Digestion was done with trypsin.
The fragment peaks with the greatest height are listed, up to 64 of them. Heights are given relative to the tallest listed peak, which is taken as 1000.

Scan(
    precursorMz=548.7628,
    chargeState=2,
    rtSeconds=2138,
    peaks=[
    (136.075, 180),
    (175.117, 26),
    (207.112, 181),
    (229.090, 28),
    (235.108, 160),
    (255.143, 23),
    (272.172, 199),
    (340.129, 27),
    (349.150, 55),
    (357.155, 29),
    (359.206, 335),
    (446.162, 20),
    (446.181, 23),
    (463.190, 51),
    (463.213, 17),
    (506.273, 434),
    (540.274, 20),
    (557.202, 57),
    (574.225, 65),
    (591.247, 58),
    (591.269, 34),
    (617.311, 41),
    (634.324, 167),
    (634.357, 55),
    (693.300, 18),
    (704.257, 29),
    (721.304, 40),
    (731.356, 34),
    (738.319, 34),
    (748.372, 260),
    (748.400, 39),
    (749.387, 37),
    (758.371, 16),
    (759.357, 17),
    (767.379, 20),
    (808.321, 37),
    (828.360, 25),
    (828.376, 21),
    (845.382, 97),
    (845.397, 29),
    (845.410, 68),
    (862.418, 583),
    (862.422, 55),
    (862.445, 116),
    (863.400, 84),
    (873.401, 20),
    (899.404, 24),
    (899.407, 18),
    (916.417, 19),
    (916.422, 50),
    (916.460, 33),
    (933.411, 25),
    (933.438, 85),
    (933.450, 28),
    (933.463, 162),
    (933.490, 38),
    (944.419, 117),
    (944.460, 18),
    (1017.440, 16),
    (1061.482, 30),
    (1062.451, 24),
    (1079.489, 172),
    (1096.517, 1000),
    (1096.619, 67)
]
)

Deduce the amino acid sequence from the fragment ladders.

Taking the precursor at m/z 548.7628 with its charge of 2+, we get a neutral mass of 1095.511 Da.

y series from the C-terminal end, starting value H2O + H+ (19.018):
y1 175.117: +156.099 = R
y2 272.172: +97.055 = P
y3 359.206: +87.034 = S
y4 506.273: +147.067 = F
y5 634.324: +128.051 = Q
y6 748.372: +114.048 = N
y7 862.418: +114.046 = N
y8 933.450: +71.032 = A
Remaining mass between the last y ion and MH+: 163.07 = Y

Take a proton (1.007) as the start and read the b series from the N-terminus:
b2 235.108: +234.101 = a gap consistent with A + Y, or F + S, or H + P
b3 349.150: +114.042 = N
b4 463.190: +114.040 = N
b5 591.247: +128.057 = Q
b6 738.319: +147.072 = F
The last b ion falls 340.19 short of MH+ minus water, which corresponds to unidentified residues

Record: peptide YANNQFSPR, matched; mass 1095.510 Da, calculated.

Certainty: almost certain
Fragment assignments: immonium Y (136.075), y1+ (175.117), a2+ (207.112), NN internal (229.090), b2+ (235.108), y2-NH3+ (255.143), y2+ (272.172), b3+ (349.150), y3+ (359.206), b4-NH3+ (446.162), b4+ (463.190), y4+ (506.273), b5-NH3+ (574.225), b5+ (591.247), y5-NH3+ (617.311), y5+ (634.324), b6-NH3+ (721.304), y6-NH3+ (731.356), b6+ (738.319), y6+ (748.372), b7-NH3+ (808.321), y7-NH3+ (845.397), y7+ (862.418), y8-NH3+ (916.422), y8+ (933.450), p+ (1096.517)